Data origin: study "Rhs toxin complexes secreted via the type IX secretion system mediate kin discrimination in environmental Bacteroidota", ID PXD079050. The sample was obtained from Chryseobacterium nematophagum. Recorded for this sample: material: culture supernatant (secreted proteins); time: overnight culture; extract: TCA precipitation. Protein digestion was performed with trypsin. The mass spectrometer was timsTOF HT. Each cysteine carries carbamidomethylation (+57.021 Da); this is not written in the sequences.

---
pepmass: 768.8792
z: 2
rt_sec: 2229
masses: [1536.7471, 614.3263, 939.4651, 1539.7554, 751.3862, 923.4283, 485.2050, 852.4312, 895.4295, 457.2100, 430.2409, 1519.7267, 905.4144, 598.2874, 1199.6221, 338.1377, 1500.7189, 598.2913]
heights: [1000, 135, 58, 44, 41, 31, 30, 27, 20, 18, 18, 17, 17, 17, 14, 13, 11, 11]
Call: (-17.03)-QPEFLSTHPSPGTR
Chance of being right: 99%
Elemental formula: C68H101N19O22
Monoisotopic mass: 1535.7369 Da
Precursor mass error: +4.5 ppm
Share of listed intensity explained: 95%
Backbone bonds with an ion: 7 of 13
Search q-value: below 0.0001
Residues whose order the peaks leave open: Q1-E3, P9-S10, P11-R14
Peak assignments: 338.1377 [b3]; 430.2409 [y4]; 457.2100 [a4]; 485.2050 [b4]; 598.2874 [b5]; 614.3263 [y6]; 751.3862 [y7]; 852.4312 [y8]; 895.4295 [a8]; 905.4144 [b8-H2O]; 923.4283 [b8]; 939.4651 [y9]; 1199.6221 [y11]; 1536.7471 [prec]